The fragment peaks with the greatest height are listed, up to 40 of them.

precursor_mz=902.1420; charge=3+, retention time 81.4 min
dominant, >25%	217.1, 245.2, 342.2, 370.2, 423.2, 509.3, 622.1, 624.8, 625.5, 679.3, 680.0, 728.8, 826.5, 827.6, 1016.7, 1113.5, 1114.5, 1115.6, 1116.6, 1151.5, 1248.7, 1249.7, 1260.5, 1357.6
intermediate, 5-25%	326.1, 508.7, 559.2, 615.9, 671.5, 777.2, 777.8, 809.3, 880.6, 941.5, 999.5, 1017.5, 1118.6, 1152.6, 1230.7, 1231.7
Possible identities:
#1 VPFSAFRPVNPEDPPLDPFLVHTL (prob. 90%)
PTMs: none
Formula: C129H190N30O34
Intensity explained: 47%
Bond coverage: 8 of 23
Specificity: one end was not made by the enzyme
Fragment matches:
* 826.5 = y7
* 1248.7 = y11
* 1115.6 = b10
* 1249.7 = y11 M+1
* 624.8 = y11^2
* 827.6 = y7 M+1
* 728.8 = b13^2
* 370.2 = y3
* 1151.5 = y10
* 1116.6 = b10 M+1
* 1230.7 = y11-18
* 1118.6 = b20^2
* 671.5 = b12^2
* 941.5 = y8
* 1231.7 = y11-18 M+1
* 326.1 = b3-18
* 777.2 = b14^2
* 1152.6 = y10 M+1

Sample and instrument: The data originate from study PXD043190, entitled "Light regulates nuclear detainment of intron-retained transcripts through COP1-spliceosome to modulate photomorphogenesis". This sample is of Arabidopsis thaliana origin. Sample details: genotype: DCS6 overexpression (YFP tag); treatment: immunoprecipitation bait DCS6 (YFP tag). Digested with trypsin. The measurements used Orbitrap Fusion as the mass spectrometer and HCD for fragmentation. Fragment tolerance: 0.5 m/z.